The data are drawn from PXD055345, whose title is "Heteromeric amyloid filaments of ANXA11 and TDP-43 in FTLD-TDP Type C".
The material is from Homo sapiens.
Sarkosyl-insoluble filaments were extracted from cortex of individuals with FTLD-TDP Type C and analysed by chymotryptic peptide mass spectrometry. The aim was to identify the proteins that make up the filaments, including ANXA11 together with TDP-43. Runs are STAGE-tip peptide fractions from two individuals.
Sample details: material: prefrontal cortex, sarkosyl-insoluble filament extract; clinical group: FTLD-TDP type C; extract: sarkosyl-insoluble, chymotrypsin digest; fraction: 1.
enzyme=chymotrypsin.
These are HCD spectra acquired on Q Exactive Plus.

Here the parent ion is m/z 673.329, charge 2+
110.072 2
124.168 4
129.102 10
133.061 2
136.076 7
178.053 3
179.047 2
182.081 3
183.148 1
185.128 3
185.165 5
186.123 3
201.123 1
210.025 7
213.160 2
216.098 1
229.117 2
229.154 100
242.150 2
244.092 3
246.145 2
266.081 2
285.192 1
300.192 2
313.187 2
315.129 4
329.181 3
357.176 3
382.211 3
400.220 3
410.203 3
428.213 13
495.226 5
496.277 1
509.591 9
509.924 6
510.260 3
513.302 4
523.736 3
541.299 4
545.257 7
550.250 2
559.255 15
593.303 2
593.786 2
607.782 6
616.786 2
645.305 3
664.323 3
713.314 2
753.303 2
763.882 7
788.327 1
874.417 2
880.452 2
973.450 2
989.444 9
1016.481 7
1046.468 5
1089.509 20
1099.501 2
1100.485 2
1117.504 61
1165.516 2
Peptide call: SGGKGERMADGAPL
Assignment confidence: strong, 90%
PTMs: none; Elemental formula: C54H92N18O20S; Backbone bonds with an ion: 6 of 13; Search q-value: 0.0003; Protein: Synaptic vesicle glycoprotein 2A (SV2A, Q7L0J3); Residues: 106-119; Termini: one end was not made by the enzyme; Order not shown by the fragments: S1-K4, G5-A9
Fragment assignments:
186.12	internal GK
229.15	y2
244.09	internal ADG
300.19	y3
315.13	internal ADGA
495.23	b10++
523.74	b11++
550.25	b12-H2O++
559.26	b12++
607.78	b13++
664.32	parent-H2O++
874.42	b9
989.44	b10
1016.48	y10
1046.47	b11
1089.51	a12
1099.50	b12-H2O
1100.49	b12-NH3
1117.50	b12